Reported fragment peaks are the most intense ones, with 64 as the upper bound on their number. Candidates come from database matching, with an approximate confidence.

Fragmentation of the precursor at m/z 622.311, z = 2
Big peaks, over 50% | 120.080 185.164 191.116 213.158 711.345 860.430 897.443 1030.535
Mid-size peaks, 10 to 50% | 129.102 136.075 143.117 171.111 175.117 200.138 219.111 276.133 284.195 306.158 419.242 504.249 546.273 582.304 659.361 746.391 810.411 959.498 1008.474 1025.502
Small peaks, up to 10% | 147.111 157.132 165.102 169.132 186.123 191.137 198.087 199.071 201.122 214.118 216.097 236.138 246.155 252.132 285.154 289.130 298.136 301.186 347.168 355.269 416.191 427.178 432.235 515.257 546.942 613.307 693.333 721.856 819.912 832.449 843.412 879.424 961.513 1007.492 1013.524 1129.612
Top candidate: AFQSVEYIMR, probability 99%
PTMs: none
Formula: C56H86N14O16S
Calculated mass: 1242.6067 Da
Share of listed intensity explained: 46%
Neutral mass: 1242.607 Da
Stretches of unproven order: A1-F2
Labelled peaks: 897.443 is y7+ | 191.116 is a2+ | 120.080 is immonium F | 711.345 is y5+ | 1025.502 is y8+ | 504.249 is y8-H2O++ | 582.304 is y4+ | 810.411 is y6+ | 175.117 is y1+ | 219.111 is b2+ | 1008.474 is y8-NH3+ | 306.158 is y2+ | 276.133 is internal-FQ | 136.075 is immonium Y | 419.242 is y3+ | 216.097 is internal-QS | 347.168 is b3+ | 416.191 is b4-H2O+ | 1007.492 is y8-H2O+ | 693.333 is y5-H2O+ | 198.087 is internal-QS-H2O | 613.307 is parent-H2O++ | 515.257 is b5-H2O+ | 289.130 is y2-NH3+

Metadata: Protein digestion was performed with trypsin. Fragmentation: HCD; instrument: Orbitrap Exploris 480.